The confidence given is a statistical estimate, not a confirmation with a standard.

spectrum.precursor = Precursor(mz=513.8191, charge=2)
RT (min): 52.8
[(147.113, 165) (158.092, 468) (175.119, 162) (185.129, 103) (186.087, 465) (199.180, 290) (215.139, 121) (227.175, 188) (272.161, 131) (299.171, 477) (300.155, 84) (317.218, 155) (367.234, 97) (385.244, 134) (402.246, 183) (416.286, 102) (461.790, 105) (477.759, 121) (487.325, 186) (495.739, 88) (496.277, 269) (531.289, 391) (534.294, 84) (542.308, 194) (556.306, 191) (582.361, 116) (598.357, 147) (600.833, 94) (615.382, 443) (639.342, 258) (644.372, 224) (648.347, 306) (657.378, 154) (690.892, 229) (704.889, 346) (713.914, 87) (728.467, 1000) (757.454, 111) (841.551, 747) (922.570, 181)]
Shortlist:
  NALLQAVGLK - confident
Molecular formula: C46H83N13O13; Theoretical neutral mass: 1025.6233 Da; Precursor error: +0.3 ppm; Bonds covered: 7 of 9; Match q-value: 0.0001; Precursor neutral mass: 1025.624 Da; Residues whose order the peaks leave open: N1-A2, G8-L9
Annotated peaks: y1 = 147.113; a2 = 158.092; int AL = 185.129; b2 = 186.087; int LL-CO = 199.180; int LL = 227.175; b3 = 299.171; y3 = 317.218; y4 = 416.286; y5 = 487.325; y6-NH3 = 598.357; y6 = 615.382; y7 = 728.467; y8 = 841.551

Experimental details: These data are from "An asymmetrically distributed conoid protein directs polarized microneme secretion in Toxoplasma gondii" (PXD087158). Sampled organism(s): Toxoplasma gondii ME49. Recorded for this sample: extract: streptavidin enrichment of biotinylated proteins, in-gel tryptic digest. The protease here was trypsin.